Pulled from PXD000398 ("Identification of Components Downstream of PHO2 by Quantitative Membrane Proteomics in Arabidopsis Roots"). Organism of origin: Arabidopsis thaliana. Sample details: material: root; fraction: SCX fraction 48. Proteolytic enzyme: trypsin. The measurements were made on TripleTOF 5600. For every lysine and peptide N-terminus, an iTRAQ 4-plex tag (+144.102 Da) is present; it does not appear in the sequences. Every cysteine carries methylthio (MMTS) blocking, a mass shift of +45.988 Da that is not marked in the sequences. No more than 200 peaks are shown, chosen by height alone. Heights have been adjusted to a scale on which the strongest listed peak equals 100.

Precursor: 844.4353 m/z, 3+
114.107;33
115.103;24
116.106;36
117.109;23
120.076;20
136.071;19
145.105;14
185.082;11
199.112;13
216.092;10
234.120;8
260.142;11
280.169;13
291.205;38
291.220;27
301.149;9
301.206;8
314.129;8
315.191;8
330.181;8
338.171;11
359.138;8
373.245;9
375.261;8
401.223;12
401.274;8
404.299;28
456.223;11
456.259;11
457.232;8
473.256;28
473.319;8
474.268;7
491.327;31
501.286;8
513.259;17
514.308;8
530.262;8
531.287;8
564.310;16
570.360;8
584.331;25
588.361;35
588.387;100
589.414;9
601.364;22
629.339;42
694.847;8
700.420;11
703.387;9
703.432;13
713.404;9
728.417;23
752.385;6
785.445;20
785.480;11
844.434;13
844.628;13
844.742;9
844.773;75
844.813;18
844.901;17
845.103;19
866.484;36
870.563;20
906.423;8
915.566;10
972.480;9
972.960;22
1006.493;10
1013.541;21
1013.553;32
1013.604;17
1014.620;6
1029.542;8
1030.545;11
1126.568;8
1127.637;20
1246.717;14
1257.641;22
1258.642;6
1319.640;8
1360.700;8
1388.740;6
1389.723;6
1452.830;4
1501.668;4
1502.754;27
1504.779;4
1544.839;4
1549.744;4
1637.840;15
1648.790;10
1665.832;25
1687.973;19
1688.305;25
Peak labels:
reporter ion 114.107
reporter ion 115.103
reporter ion 116.106
reporter ion 117.109
y1 291.220
b1 301.206
y2 404.299
b3-NH3 456.223
b3 473.256
y3-H2O 473.319
y3 491.327
b4-NH3 513.259
b10++ 564.310
y4 588.387
b5 629.339
b12++ 694.847
b6 728.417
b7 785.445
parent+++ 844.434
y6 866.484
b15-NH3++ 906.423
b9 1013.553
y7 1029.542
y8-NH3 1126.568
y9 1257.641
y9 isotope 1258.642
b13 1502.754
b14-NH3 1648.790
b14 1665.832
Suggested sequence: RGDGVVGLDNFNNYYDPSLK [very high]
Elemental formula: C107[13C]6H171N29[15N]2O35
Matched intensity: 43%
Backbone bonds with an ion: 15 of 19
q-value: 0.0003
Order not shown by the fragments: G2-D3, G4-V5, L8-D9, Y15-D16